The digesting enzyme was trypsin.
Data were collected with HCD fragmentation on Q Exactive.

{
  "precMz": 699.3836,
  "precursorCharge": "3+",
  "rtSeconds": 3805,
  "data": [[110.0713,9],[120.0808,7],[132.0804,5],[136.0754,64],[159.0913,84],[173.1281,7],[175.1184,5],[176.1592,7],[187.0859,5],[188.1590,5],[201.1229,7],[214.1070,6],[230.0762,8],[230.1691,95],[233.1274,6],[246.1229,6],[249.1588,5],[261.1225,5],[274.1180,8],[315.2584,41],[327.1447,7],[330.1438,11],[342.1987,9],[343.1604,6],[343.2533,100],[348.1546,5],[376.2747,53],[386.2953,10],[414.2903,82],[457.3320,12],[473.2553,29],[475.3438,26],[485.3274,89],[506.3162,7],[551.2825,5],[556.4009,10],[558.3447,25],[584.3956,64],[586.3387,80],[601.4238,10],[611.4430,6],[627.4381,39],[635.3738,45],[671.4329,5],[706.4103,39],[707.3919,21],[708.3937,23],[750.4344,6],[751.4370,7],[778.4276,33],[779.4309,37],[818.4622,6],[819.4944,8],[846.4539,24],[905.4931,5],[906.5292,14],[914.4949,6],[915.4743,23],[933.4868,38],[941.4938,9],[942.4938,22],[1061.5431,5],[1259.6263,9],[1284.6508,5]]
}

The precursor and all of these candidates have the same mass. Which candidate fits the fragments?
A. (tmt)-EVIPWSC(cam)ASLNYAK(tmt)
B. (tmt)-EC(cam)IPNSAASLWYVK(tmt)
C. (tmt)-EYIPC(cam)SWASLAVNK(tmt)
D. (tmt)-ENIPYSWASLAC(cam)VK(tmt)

D - (tmt)-ENIPYSWASLAC(cam)VK(tmt). Matching the b and y ions to the spectrum gives 2 for A, 2 for B, 1 for C and 10 for D.

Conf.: firm, 99%
Peak labels: 376.2747 = y1 | 475.3438 = y2 | 635.3738 = y3 | 706.4103 = y4 | 819.4944 = y5 | 906.5292 = y6 | 473.2553 = b2 | 586.3387 = b3 | 846.4539 = b5 | 933.4868 = b6 | 457.3320 = y2-H2O | 915.4743 = b6-H2O | 1259.6263 = b9-H2O | 558.3447 = a3 | 818.4622 = a5 | 905.4931 = a6 | 330.1438 = PYS-H2O internal | 348.1546 = PYS internal | 136.0754 = Imm-Y | 159.0913 = Imm-W | 230.1691 = cleaved tag